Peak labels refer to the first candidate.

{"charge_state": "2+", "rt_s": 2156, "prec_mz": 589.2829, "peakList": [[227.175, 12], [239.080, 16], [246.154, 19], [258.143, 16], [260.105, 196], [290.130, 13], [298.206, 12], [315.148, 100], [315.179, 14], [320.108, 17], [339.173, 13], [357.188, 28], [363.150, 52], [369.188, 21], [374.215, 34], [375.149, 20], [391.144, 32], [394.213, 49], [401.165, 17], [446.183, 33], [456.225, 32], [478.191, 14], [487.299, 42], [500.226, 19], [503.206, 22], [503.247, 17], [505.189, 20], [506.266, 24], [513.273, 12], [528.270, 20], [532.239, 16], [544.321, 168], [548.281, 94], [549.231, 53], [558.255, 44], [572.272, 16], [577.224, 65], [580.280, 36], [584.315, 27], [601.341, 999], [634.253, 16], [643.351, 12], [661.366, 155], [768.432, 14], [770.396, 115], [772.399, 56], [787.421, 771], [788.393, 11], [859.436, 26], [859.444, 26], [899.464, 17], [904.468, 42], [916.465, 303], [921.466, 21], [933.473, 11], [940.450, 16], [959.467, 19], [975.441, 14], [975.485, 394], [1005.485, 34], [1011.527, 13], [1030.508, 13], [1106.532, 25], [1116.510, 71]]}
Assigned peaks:
246.154,y2+
260.105,b3+
320.108,int MGM
357.188,y3-NH3+
363.150,a4+
374.215,y3+
375.149,int GMW
391.144,b4+
394.213,y7++
487.299,y4+
544.321,y5+
549.231,a5+
577.224,b5+
580.280,prec-H2O++
584.315,y6-NH3+
601.341,y6+
634.253,b6+
770.396,y7-NH3+
787.421,y7+
975.485,y9+
1106.532,y10+
Proposed peptides: {"AMGMWGGLQAR": 0.99}
Bond coverage: 9 of 10
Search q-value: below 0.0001
Species: Caulobacter vibrioides
Order not shown by the fragments: A10-R11

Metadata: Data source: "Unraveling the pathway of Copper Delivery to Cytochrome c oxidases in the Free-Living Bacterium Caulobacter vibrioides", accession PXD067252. Taxon: Caulobacter vibrioides NA1000. Experimental condition: strain: NA1000; material: whole cells. The protease here was trypsin. The peptides were measured on timsTOF Pro.